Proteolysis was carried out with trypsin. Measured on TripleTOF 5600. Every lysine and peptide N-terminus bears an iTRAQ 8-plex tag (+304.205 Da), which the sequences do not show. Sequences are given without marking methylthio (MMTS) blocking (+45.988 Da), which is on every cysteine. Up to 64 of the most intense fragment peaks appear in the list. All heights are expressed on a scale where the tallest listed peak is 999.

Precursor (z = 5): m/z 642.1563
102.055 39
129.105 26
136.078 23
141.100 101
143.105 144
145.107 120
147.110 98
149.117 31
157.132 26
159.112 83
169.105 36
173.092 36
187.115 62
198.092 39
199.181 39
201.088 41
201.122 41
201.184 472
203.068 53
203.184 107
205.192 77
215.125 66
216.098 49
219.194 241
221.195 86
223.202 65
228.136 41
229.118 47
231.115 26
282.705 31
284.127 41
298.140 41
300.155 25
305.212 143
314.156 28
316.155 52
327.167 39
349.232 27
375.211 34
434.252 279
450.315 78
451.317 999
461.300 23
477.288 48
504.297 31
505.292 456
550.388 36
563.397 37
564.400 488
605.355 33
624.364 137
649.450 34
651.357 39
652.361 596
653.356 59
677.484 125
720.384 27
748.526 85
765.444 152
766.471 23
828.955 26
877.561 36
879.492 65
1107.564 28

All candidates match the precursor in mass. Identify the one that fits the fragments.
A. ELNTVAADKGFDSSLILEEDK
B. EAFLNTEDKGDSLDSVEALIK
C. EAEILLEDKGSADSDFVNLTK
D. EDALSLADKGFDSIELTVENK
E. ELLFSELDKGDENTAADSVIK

Choose B, EAFLNTEDKGDSLDSVEALIK. Count of matched b and y ions: 2 for A, 12 for B, 3 for C, 3 for D and 5 for E.

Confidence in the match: secure, 99%
Ion assignments: 102.055 -> imm. E; 173.092 -> internal EA-CO; 201.088 -> internal EA; 201.122 -> internal SL; 203.068 -> internal DS; 216.098 -> internal NT; 229.118 -> internal LD; 282.705 -> y2^2; 300.155 -> internal VEA; 305.212 -> cleaved tag; 434.252 -> b1; 451.317 -> y1; 505.292 -> b2; 564.400 -> y2; 605.355 -> internal DKG; 624.364 -> a3; 652.361 -> b3; 677.484 -> y3; 720.384 -> internal DKGD; 748.526 -> y4; 765.444 -> b4; 828.955 -> b9^2; 877.561 -> y5; 879.492 -> b5; 1107.564 -> b15-NH3^2